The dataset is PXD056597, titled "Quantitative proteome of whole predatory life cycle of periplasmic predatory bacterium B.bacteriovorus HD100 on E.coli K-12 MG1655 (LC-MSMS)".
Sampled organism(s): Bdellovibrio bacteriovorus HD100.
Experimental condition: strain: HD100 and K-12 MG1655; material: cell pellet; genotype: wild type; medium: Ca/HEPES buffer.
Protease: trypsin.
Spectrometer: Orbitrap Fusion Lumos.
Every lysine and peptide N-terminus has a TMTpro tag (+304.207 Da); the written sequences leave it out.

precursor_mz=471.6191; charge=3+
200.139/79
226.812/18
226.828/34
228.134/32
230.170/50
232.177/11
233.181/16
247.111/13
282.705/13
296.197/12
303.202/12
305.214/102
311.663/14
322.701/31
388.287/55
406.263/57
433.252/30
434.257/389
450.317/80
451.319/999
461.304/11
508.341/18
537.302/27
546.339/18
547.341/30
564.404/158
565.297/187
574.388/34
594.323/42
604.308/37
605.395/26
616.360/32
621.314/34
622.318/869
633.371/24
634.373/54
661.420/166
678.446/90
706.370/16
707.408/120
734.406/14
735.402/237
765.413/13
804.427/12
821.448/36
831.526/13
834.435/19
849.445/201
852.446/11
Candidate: EMGLNIK - 99%
Modified residues: only the fixed ones; Monoisotopic mass: 1411.8354 Da; Precursor mass error: +0.0 ppm; Species: Bdellovibrio bacteriovorus; Stretches of unproven order: none
Matched peaks:
| m/z | ion |
|---|---|
| 200.139 | internal LN-CO |
| 228.134 | internal LN |
| 282.705 | y2++ |
| 305.214 | tag ion |
| 406.263 | a1 |
| 434.257 | b1 |
| 451.319 | y1 |
| 537.302 | a2 |
| 564.404 | y2 |
| 565.297 | b2 |
| 594.323 | a3 |
| 604.308 | b3-H2O |
| 622.318 | b3 |
| 661.420 | y3-NH3 |
| 678.446 | y3 |
| 707.408 | a4 |
| 735.402 | b4 |
| 821.448 | a5 |
| 831.526 | y5-NH3 |
| 849.445 | b5 |